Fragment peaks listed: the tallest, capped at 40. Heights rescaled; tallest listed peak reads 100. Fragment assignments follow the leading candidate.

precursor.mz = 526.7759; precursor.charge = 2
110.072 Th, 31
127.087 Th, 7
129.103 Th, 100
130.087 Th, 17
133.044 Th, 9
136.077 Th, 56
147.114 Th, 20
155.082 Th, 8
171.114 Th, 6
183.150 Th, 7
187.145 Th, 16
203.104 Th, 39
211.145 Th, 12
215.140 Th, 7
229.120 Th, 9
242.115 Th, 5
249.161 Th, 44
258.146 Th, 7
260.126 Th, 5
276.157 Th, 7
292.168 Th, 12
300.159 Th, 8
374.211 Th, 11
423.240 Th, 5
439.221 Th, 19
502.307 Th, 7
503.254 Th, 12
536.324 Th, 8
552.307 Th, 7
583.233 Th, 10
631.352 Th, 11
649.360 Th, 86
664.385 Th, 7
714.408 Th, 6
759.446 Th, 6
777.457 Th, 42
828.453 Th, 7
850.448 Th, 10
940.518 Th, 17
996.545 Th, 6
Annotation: imm. H at 110.072, a2 at 187.145, y2 at 203.104, b2 at 215.140, y3-18 at 242.115, y3 at 260.126, b4 at 423.240, b5 at 536.324, b6 at 664.385, b8 at 850.448
Peptide call: TLAHLQEGPS (confident, 99%)
Elemental formula: C45H73N13O16; Theoretical neutral mass: 1051.5298 Da; Error: +7.0 ppm; Cleavages seen: 6 of 9; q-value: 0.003; Observed mass: 1051.537 Da; Peptide ends: one end was not made by the enzyme; Stretches of unproven order: T1-L2, A3-H4, P9-S10

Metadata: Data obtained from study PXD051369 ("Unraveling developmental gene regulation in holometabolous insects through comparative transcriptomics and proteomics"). The sample material stems from Bombyx mori. Recorded for this sample: material: whole animal; time: egg, freshly laid (white); stage: egg. Cleaved with trypsin. Acquisition: HCD on Orbitrap Exploris 480.